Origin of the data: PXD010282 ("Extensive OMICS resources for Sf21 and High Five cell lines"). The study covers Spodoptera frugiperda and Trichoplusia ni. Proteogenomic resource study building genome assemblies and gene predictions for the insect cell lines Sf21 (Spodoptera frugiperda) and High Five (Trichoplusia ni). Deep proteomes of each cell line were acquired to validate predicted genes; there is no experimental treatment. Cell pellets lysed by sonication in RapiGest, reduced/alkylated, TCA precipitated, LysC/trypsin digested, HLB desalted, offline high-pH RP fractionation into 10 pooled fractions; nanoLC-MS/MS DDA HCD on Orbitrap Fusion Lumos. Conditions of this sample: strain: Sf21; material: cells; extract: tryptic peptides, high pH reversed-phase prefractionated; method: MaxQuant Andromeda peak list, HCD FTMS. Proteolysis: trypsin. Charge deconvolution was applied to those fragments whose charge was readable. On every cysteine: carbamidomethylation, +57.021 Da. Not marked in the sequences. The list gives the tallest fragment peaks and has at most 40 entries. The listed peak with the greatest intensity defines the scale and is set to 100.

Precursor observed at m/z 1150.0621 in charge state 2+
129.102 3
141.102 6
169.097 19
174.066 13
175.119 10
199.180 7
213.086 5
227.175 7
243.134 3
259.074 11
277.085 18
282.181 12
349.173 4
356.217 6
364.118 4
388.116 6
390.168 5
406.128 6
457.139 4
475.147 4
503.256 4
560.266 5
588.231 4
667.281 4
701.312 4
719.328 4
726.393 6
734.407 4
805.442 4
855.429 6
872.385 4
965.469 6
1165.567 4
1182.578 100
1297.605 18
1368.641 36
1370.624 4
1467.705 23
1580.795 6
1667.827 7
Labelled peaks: 175.119 y1+; 726.393 y5+; 855.429 y6+; 1182.578 y9+; 1297.605 y10+; 1368.641 y11+; 1467.705 y12+; 1580.795 y13+; 1667.827 y14+; 227.175 b2+; 356.217 b3+; 503.256 b4+; 719.328 b6+; 701.312 b6-H2O+; 199.180 a2+; 213.086 int DP; 243.134 int LE; 259.074 int EM(ox)-H2O; 277.085 int EM(ox); 364.118 int M(ox)ES; 388.116 int EM(ox)E-H2O; 390.168 int LEM(ox); 406.128 int EM(ox)E
Sequence: LLEM(ox)ESLVADPTEEYQFLR (confidence 0.99)
Monoisotopic mass: 2298.1090 Da | Explained intensity: 74% | Bond coverage: 12 of 18 | Precursor neutral mass: 2298.110 Da | Order taken from the database: P11-E13, Y15-L18